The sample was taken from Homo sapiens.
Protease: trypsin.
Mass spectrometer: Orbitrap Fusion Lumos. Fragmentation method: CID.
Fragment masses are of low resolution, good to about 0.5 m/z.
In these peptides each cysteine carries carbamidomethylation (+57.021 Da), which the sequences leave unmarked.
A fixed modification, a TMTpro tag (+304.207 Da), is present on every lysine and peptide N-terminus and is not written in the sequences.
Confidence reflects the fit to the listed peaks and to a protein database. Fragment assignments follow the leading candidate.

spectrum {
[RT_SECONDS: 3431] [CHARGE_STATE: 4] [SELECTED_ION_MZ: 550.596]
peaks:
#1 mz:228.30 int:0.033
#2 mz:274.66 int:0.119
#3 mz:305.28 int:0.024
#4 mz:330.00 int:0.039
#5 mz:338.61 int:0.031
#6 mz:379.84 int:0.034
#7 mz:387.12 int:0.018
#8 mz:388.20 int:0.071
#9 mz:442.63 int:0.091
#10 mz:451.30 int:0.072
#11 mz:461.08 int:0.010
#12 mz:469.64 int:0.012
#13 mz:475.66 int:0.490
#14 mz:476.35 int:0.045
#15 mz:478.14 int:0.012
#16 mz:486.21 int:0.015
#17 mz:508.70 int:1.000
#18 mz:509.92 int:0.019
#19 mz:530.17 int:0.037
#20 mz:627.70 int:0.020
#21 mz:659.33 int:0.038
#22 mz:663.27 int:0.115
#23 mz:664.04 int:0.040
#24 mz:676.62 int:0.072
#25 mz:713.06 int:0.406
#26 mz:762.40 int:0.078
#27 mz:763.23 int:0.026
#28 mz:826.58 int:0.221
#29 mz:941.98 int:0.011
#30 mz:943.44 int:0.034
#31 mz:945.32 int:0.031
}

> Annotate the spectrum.
451.30 is y1 +K; 274.66 is y2(2+) +P; 676.62 is y3 +Q; 338.61 is y3(2+); 388.20 is y4(2+) +V; 442.63 is b2(2+) +FK; 663.27 is b7(2+); 713.06 is b8(2+) +V; 762.40 is b9(2+) +V; 826.58 is b10(2+) +Q; 659.33 is y3-NH3

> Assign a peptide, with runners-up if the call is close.
FKSPSVAVVQPK
Conf.: near certain

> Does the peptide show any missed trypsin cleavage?
1 (after K2).